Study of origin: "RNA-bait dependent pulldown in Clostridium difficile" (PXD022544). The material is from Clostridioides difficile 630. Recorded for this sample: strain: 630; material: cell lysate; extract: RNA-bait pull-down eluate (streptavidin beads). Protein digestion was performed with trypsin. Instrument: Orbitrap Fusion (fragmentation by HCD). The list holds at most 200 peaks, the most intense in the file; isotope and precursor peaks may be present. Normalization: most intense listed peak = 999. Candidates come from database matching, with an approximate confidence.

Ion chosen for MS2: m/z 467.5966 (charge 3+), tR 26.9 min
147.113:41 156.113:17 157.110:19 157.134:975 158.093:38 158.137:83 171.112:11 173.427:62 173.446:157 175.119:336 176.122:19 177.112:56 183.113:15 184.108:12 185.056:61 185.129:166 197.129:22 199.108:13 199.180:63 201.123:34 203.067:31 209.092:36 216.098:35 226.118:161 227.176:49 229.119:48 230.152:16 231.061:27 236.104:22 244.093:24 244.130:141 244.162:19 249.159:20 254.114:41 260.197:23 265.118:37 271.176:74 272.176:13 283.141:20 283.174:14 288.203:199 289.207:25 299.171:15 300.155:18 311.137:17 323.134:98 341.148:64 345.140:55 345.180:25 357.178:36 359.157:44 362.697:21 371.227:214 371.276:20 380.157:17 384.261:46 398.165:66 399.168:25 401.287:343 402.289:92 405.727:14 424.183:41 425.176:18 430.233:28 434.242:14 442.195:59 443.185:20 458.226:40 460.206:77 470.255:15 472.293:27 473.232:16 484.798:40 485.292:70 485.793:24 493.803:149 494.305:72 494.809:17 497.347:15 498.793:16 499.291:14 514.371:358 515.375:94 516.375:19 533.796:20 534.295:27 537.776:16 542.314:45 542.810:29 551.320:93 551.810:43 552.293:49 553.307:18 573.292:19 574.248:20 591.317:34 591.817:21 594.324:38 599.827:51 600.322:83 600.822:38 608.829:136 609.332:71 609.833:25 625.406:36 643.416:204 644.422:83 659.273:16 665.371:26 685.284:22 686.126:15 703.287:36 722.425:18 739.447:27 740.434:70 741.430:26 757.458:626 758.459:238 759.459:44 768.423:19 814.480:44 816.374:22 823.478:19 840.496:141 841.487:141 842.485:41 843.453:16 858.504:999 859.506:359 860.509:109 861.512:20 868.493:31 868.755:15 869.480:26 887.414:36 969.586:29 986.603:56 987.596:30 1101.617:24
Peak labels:
- y1 +R, 175.119
- y2 +L, 288.203
- y3 +L, 401.287
- y4 +L, 514.371
- y5 +E, 643.416
- y6 +N, 757.458
- y7 +T, 858.504
- y8 +K, 986.603
- y8(2+), 493.803
- y9 +D, 1101.617
- y9(2+), 551.320
- y10(2+) +D, 608.829
- y11(2+) +L, 665.371
- b2 +AL, 185.129
- b3 +D, 300.155
- b8, 887.414
- y1-H2O, 157.110
- y1-NH3, 158.093
- y2-NH3, 271.176
- y3-NH3, 384.261
- y4-NH3, 497.347
- y5-H2O, 625.406
- y6-H2O, 739.447
- y6-NH3, 740.434
- y7-H2O, 840.496
- y8-H2O(2+), 484.798
- y8-NH3(2+), 485.292
- y9-H2O(2+), 542.314
- y10-H2O(2+), 599.827
- y10-NH3(2+), 600.322
- a2, 157.134
- int(LL-CO), 199.180
- int(LD-CO), 201.123
- int(DD-CO), 203.067
- int(TN), 216.098
- int(LL), 227.176
- int(LD), 229.119
- int(KT), 230.152
- int(DD), 231.061
- int(NE), 244.093
- int(DK), 244.130
- int(TNE), 345.140
- int(NEL), 357.178
- int(DDK), 359.157
- int(TNEL), 458.226
- int(DDKT), 460.206
- int(KTNE), 473.232
- a2 13C, 158.137
- y1 13C, 176.122
- y2 13C, 289.207
- y3 13C, 402.289
- y8-NH3(2+) 13C, 485.793
- y8(2+) 13C, 494.305
- y8(2+) 13C2, 494.809
- y4 13C, 515.375
- y4 13C2, 516.375
- y10-NH3(2+) 13C, 600.822
- y10(2+) 13C, 609.332
- y10(2+) 13C2, 609.833
- y5 13C, 644.422
- y6 13C, 758.459
- y6 13C2, 759.459
- y7 13C, 859.506
- y7 13C2, 860.509
- y7 13C3, 861.512
Candidate peptides:
1) ALDDKTNELLLR (0.99)
Monoisotopic mass: 1399.7671 Da
From protein: Tellurite associated resistance protein (CD630_16390, Q186J3)
Order not shown by the fragments: none